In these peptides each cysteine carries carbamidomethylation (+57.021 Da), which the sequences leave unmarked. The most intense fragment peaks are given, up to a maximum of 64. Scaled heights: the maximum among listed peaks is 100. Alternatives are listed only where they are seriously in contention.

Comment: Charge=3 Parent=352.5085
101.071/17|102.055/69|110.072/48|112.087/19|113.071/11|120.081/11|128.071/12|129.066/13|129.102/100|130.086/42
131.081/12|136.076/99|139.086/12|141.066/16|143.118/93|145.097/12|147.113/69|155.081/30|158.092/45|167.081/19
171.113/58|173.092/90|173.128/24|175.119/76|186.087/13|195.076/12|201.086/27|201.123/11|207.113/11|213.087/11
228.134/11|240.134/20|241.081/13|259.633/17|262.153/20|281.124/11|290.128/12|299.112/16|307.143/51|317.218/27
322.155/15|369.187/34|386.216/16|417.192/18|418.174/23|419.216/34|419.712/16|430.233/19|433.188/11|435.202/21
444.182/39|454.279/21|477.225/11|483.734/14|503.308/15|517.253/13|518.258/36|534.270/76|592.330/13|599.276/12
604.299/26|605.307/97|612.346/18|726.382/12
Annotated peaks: y1 147.113; y3 317.218; y4 454.279; y6 612.346; y7 726.382; b2 201.086; y1-H2O 129.102; y1-NH3 130.086; y8-H2O²⁺ 419.216; y9-H2O²⁺ 483.734; a2 173.092; imm. E 102.055; imm. H 110.072
Shortlist:
1. AEENSAHGLK | 99%
Modified residues: none | Molecular formula: C43H70N14O17 | Calculated monoisotopic mass: 1054.5043 Da | Precursor mass error: -0.6 ppm | Explained intensity: 30% | Cleavages seen: 6 of 9

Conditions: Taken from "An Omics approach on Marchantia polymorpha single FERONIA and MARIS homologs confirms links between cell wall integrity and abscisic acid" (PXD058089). The biological source of the sample is Marchantia polymorpha. Sample conditions: run type: fraction series; material: thallus with rhizoids; pooled conditions: Tak-1, Tak-2, Mpfer-1, Mpmri-1; extract: strong cation exchange fractionation; fraction: SCX fraction 7. Enzyme used for proteolysis: trypsin. Spectra from Q Exactive Plus, fragmentation method HCD.